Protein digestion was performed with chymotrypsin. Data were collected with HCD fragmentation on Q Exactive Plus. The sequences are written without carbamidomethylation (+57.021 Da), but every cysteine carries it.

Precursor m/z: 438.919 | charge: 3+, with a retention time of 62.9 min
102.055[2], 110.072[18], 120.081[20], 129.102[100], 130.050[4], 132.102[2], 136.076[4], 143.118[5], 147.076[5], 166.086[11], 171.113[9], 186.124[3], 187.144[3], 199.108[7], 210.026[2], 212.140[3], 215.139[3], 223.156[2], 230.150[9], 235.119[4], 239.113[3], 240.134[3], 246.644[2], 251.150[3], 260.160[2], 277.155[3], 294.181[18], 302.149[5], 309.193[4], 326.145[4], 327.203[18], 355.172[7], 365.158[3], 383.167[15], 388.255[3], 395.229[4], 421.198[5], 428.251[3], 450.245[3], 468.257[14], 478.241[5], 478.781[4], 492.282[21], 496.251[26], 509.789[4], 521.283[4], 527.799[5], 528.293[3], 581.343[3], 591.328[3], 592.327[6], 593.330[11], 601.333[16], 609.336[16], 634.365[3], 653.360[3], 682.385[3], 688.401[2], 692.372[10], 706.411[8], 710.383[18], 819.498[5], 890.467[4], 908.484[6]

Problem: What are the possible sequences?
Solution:
  IGSTHILTPTKF [99%]

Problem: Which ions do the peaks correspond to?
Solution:
110.072	Imm-H
120.081	Imm-F
143.118	a2+
166.086	y1+
171.113	b2+
187.144	int. LT-CO
199.108	int. TP
215.139	int. LT
223.156	int. HI-CO
230.150	a3+
239.113	int. TH
240.134	b3-H2O+
246.644	y4++
251.150	int. HI
277.155	y2-NH3+
294.181	y2+
309.193	int. PTK-H2O
326.145	int. STH
327.203	int. PTK
383.167	int. GSTH
395.229	y3+
428.251	int. TPTK
468.257	a5+
478.241	b5-H2O+
478.781	y8++
492.282	y4+
496.251	b5+
581.343	a6+
591.328	b6-H2O+
592.327	y11-H2O++
593.330	y5+
601.333	y11++
609.336	b6+
688.401	y6-H2O+
706.411	y6+
819.498	y7+

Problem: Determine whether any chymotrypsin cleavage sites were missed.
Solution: 1 found, after L7.

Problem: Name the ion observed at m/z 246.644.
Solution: Identity of m/z 246.644: y4++ - the last 4 residues (PTKF), charge 2+.